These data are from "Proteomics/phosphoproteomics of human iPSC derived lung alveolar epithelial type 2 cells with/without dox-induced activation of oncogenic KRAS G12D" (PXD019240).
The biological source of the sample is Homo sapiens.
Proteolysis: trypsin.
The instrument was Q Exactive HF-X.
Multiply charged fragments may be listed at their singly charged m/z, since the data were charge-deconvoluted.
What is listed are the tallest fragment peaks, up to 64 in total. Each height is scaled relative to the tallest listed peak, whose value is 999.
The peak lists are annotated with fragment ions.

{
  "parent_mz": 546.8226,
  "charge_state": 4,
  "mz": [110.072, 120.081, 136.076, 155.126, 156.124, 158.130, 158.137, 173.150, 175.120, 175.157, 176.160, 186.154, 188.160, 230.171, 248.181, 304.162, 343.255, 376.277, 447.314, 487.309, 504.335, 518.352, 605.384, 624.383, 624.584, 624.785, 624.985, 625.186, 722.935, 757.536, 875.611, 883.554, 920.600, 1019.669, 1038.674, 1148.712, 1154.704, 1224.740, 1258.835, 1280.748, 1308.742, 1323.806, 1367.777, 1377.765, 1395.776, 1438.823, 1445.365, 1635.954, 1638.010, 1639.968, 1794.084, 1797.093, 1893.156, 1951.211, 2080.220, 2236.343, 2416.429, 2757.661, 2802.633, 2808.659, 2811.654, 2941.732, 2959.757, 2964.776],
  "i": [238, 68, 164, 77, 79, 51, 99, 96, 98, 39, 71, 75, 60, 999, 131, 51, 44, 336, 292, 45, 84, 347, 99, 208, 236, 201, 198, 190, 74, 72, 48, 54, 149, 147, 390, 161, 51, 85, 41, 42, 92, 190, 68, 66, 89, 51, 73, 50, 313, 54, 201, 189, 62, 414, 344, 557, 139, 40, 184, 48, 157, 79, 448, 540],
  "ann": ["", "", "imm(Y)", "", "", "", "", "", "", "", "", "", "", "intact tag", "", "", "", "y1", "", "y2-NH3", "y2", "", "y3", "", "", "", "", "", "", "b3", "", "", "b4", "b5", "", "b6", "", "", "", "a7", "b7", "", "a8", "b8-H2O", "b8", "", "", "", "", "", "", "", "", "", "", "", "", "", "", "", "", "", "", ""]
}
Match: [TMT6plex]-AVK[TMT6plex]YVEC[Carbamidomethyl]SALTQK[TMT6plex] (high)
Modifications: a TMT 6/10/11-plex tag on the N-terminus, a TMT 6/10/11-plex tag on K3, carbamidomethylation on C7 and a TMT 6/10/11-plex tag on K13; Molecular formula: C89[13C]12H169N20[15N]3O27S; Error: +0.9 ppm; Matched intensity: 25%; Source protein: Cell division control protein 42 homolog (CDC42, P60953); Protein positions: 151-163; Protein's organism: Homo sapiens; Measured neutral mass: 2183.261 Da